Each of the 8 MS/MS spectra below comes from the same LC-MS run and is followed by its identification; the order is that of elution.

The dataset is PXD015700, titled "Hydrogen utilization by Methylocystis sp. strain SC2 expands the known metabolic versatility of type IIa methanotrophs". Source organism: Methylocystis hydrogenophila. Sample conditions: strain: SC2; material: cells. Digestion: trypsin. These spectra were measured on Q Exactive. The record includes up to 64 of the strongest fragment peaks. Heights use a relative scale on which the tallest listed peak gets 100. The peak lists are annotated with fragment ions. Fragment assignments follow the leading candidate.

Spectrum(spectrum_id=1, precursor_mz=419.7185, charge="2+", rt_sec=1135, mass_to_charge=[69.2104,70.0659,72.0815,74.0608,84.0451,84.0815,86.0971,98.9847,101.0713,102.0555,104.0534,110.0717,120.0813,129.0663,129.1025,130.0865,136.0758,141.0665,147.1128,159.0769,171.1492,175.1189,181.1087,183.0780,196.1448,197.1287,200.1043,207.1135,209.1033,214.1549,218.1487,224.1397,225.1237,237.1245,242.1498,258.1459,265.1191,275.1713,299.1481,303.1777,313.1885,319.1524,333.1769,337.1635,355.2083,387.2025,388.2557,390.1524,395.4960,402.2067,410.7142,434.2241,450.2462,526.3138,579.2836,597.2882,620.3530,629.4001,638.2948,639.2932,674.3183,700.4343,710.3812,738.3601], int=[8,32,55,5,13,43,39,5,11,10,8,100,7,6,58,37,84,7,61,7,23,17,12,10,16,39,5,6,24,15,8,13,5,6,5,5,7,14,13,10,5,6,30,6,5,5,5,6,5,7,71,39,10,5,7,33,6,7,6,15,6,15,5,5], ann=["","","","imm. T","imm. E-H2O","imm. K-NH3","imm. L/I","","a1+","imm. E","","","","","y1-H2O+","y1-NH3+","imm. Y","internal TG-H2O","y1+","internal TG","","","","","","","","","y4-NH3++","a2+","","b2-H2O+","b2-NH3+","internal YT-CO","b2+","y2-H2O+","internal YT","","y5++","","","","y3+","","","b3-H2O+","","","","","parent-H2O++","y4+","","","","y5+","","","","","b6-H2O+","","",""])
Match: QLYTGEK [0.99]
Theoretical neutral mass: 837.4232 Da | Error: -0.9 ppm | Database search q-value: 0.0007 | Measured neutral mass: 837.422 Da
Apparently also in the isolation window: HAQILGAK (2+, m/z 419.25): y2+ = 218.1487 | y3+ = 275.1713 | b3+ = 337.1635 | y4+ = 388.2557 | b4+ = 450.2462 | b6+ = 620.3530 | y6+ = 629.4001 | y7+ = 700.4343

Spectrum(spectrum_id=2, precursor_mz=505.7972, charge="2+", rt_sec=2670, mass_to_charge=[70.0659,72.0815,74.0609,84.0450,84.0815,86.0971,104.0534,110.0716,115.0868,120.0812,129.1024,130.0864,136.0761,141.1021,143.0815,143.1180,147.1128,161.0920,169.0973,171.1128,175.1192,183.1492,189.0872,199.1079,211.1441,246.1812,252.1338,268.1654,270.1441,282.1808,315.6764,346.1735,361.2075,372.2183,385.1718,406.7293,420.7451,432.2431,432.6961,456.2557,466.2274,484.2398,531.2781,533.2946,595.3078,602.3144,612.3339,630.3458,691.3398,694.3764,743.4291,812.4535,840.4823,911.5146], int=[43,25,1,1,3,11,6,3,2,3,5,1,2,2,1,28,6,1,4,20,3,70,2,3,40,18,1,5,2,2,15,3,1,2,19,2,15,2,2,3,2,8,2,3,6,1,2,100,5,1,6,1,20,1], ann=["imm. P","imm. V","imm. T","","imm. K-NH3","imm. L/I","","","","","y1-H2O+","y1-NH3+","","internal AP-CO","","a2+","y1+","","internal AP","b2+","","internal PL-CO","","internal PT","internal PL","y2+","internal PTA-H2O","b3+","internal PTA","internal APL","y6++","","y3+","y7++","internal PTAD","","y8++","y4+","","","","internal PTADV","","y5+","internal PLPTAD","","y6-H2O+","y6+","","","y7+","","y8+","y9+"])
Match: VAPLPTADVK [0.99]
Theoretical neutral mass: 1009.5808 Da | Error: -0.9 ppm | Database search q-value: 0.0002 | Measured neutral mass: 1009.580 Da

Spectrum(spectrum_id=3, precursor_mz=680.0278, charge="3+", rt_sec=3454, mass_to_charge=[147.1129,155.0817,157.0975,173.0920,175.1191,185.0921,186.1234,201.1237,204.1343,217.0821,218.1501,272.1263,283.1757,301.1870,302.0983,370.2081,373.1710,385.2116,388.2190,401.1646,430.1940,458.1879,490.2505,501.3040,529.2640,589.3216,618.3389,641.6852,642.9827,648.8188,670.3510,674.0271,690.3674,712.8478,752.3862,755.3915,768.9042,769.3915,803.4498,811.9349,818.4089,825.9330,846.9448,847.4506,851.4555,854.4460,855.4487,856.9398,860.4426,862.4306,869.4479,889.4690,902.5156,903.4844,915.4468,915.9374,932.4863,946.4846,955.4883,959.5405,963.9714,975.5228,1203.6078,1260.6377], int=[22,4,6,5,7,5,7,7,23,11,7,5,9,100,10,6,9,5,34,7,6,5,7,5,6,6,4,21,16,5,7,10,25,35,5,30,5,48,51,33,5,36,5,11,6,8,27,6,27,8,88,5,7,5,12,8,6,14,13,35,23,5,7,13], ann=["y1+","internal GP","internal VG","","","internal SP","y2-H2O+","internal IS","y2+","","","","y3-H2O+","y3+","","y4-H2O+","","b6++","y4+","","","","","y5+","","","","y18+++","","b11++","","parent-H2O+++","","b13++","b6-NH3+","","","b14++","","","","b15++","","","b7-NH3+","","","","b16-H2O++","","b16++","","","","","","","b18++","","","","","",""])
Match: DRRPMLVGPNC[Carbamidomethyl]AGIISPGK [0.90]
Theoretical neutral mass: 2037.0612 Da | Error: +0.2 ppm | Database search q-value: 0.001 | Measured neutral mass: 2037.062 Da

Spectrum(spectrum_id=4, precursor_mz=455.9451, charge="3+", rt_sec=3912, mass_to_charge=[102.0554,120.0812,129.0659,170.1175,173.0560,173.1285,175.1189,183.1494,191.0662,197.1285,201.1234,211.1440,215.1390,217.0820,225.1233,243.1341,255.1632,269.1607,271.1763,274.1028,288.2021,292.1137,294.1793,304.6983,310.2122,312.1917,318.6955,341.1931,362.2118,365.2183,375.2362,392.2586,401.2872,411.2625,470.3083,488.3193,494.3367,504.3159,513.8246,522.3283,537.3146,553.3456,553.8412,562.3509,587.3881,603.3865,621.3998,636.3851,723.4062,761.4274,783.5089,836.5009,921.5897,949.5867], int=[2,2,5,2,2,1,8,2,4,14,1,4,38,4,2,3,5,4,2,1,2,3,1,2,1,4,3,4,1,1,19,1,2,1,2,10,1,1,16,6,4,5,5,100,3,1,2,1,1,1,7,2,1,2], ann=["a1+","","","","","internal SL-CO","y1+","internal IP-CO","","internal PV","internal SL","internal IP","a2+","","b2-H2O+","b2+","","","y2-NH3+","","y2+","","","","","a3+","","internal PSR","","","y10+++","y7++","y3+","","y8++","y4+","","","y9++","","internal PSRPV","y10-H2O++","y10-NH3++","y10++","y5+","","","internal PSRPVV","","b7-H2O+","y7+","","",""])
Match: EIPSRPVVSLLR [0.99]
Theoretical neutral mass: 1364.8140 Da | Error: -0.4 ppm | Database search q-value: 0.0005 | Measured neutral mass: 1364.813 Da

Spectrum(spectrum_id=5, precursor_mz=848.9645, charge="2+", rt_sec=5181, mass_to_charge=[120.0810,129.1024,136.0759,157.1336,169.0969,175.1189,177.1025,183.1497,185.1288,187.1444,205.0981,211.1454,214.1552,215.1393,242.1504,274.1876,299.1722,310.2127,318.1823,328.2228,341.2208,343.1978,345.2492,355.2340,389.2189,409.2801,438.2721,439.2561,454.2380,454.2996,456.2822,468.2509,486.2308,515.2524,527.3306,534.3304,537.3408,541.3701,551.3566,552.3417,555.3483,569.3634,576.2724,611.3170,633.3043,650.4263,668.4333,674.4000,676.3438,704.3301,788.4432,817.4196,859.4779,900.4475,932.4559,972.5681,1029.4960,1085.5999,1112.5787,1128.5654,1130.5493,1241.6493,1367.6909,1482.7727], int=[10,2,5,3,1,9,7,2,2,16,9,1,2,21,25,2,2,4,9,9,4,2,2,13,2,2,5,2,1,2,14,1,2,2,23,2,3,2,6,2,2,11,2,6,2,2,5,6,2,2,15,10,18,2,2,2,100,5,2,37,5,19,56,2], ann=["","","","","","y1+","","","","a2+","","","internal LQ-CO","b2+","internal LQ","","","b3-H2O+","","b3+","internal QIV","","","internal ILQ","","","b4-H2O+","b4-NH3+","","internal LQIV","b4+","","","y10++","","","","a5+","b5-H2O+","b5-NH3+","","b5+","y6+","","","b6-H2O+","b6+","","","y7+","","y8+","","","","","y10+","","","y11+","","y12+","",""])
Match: TILQIVPDLQSGGAER [0.99]
Theoretical neutral mass: 1695.9155 Da | Error: -0.6 ppm | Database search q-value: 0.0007 | Measured neutral mass: 1695.914 Da

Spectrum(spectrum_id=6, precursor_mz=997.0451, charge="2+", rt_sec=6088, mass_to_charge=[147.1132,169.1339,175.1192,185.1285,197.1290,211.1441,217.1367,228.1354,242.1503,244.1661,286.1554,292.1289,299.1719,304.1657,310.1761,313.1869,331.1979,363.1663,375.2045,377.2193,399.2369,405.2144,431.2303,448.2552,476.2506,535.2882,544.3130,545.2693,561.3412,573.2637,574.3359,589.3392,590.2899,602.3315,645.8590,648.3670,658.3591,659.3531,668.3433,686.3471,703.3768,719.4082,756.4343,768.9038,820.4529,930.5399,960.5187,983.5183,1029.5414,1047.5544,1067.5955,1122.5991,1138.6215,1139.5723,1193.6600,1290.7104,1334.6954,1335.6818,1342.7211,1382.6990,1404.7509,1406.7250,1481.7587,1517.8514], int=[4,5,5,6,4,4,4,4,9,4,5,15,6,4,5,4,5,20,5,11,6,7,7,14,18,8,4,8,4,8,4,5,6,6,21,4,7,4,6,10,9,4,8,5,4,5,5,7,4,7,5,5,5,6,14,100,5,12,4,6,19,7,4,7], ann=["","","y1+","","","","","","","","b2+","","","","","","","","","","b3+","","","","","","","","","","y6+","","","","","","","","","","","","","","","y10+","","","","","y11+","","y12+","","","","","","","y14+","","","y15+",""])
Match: VWLLVDEAHSLGVLGATGR [0.90]
Theoretical neutral mass: 1992.0793 Da | Error: -1.8 ppm | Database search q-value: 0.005 | Measured neutral mass: 1992.076 Da

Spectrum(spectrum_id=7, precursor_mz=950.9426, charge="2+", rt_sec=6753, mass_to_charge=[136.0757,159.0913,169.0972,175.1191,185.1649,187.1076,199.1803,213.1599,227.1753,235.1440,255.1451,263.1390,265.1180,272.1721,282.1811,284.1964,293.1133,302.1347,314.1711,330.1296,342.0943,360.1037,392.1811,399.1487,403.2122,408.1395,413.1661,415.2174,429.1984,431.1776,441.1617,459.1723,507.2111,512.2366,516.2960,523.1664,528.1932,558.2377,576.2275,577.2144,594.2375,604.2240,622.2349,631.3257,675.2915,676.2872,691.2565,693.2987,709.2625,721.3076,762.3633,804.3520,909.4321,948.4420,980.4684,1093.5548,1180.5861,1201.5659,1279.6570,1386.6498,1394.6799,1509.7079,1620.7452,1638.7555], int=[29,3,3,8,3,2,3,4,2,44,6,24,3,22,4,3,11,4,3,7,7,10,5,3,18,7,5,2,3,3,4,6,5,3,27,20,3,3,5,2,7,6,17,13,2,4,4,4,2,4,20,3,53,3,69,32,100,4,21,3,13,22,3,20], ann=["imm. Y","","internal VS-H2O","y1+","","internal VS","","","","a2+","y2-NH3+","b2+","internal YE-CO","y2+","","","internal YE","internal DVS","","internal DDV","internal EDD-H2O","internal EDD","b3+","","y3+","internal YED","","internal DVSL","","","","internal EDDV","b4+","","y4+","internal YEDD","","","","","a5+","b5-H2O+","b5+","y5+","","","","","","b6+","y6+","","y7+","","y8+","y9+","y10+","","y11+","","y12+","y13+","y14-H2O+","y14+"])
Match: VYEDDVSLAFMDIMPR [0.99]
Theoretical neutral mass: 1899.8747 Da | Error: -2.1 ppm | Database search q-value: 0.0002 | Measured neutral mass: 1899.871 Da

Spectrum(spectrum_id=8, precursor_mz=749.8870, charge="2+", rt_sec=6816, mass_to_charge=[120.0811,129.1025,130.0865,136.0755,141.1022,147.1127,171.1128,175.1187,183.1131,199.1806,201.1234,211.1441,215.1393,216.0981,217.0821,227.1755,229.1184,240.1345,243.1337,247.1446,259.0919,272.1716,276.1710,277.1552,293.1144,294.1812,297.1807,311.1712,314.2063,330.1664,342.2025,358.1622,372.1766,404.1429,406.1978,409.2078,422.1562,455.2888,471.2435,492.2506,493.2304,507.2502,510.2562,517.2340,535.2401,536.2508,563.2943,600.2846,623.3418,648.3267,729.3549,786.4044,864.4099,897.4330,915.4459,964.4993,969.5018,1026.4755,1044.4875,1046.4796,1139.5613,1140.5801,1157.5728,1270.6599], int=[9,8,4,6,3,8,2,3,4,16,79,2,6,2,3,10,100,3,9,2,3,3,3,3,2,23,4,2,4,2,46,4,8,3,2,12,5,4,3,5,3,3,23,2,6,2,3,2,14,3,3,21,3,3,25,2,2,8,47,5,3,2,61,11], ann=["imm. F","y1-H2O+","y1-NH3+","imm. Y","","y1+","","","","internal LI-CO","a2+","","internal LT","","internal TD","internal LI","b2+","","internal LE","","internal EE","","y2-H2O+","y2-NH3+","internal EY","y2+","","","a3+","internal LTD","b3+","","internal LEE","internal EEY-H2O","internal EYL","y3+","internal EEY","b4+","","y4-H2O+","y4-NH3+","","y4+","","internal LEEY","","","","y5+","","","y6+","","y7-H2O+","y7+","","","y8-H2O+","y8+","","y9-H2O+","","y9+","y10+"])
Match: DLILEEYLTDFK [0.99]
Theoretical neutral mass: 1497.7603 Da | Error: -0.6 ppm | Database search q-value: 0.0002 | Measured neutral mass: 1497.759 Da